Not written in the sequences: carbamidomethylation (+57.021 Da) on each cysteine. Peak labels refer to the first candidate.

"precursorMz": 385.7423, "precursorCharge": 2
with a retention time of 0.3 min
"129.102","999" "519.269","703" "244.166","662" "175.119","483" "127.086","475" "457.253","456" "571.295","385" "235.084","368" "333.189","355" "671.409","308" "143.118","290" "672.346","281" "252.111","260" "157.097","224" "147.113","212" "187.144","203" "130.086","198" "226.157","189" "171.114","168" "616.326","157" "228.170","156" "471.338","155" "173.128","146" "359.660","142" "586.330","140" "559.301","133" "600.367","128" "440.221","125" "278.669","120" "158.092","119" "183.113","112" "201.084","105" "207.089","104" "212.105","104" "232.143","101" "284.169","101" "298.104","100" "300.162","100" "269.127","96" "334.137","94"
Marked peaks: y1 +K (147.113) | y2 +P (244.166) | y4 +VK (471.338) | y5 +E (600.367) | y6 +A (671.409) | b2 +VA (171.114) | y1-H2O (129.102) | y1-NH3 (130.086) | y2-H2O (226.157) | a2 (143.118)
Ranked matches:
1) VAEVKPK, probability 98%
Molecular formula: C35H63N9O10 | Monoisotopic mass: 769.4698 Da | Precursor mass error: +0.3 ppm | Backbone bonds with an ion: 5 of 6 | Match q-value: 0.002

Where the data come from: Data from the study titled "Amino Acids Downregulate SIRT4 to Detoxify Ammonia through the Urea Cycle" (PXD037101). The sample material stems from Mus musculus. Experimental condition: material: liver; extract: carbamyl-lysine peptide immunoenrichment. For digestion, trypsin was used. Data were collected with HCD fragmentation on Orbitrap Fusion Lumos.